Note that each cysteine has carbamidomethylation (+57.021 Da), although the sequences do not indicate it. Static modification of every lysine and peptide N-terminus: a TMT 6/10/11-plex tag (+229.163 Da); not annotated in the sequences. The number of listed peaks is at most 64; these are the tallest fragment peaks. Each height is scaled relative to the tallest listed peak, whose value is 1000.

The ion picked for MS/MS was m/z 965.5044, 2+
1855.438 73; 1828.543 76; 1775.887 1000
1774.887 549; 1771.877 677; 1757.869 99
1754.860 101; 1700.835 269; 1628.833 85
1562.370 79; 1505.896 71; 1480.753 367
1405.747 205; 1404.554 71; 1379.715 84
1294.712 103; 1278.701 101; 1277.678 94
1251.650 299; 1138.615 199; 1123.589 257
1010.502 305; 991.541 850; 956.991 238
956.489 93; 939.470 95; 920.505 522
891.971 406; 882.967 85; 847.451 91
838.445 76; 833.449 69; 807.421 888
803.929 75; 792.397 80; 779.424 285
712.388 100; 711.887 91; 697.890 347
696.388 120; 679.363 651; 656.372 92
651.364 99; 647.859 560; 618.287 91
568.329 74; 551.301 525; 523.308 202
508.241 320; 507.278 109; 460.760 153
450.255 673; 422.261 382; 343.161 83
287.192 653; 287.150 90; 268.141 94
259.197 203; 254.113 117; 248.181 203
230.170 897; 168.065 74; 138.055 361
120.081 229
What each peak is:
m/z 508.241: y5
m/z 792.397: y7 +RQ
m/z 939.470: y8 +F
m/z 1010.502: y9 +A
m/z 1123.589: y10 +L
m/z 1251.650: y11 +Q
m/z 1379.715: y12 +Q
m/z 1480.753: y13 +T
m/z 287.192: b1 +G
m/z 450.255: b2 +Y
m/z 551.301: b3 +T
m/z 679.363: b4 +Q
m/z 807.421: b5 +Q
m/z 920.505: b6 +L
m/z 991.541: b7 +A
m/z 1138.615: b8 +F
m/z 1294.712: b9 +R
m/z 647.859: b9++
m/z 711.887: b10++ +Q
m/z 803.929: b12++ +PS
m/z 847.451: b13++ +S
m/z 882.967: b14++ +A
m/z 618.287: y6-H2O
m/z 1277.678: b9-NH3
m/z 1405.747: b10-NH3
m/z 838.445: b13-H2O++
m/z 259.197: a1
m/z 422.261: a2
m/z 523.308: a3
m/z 651.364: a4
m/z 779.424: a5
m/z 956.489: p-H2O++
m/z 956.991: p-NH3++
m/z 343.161: PSSA internal
m/z 120.081: immonium F
m/z 230.170: whole tag
m/z 712.388: b10++ isotope
Peptide matches:
- GYTQQLAFRQPSSAF	near certain, 99%
Mods: only the fixed ones
Formula: C85[13C]4H133N22[15N]O25
Error: -0.3 ppm
Share of listed intensity explained: 67%
Bonds covered: 13 of 14
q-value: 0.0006
Protein's organism: Homo sapiens
Measured neutral mass: 1928.994 Da
Termini: one end was not made by the enzyme
Order taken from the database: P11-S12

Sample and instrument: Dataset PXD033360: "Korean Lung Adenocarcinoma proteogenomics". The sample was taken from Homo sapiens. Experimental condition: material: lung tissue; clinical group: never-smoker lung adenocarcinoma without EGFR or ALK alteration; extract: tryptic peptides, high-pH reversed-phase fraction, global proteome; fraction: 3. Proteins were subjected to digestion with trypsin. Mass spectrometer Q Exactive, fragmentation HCD.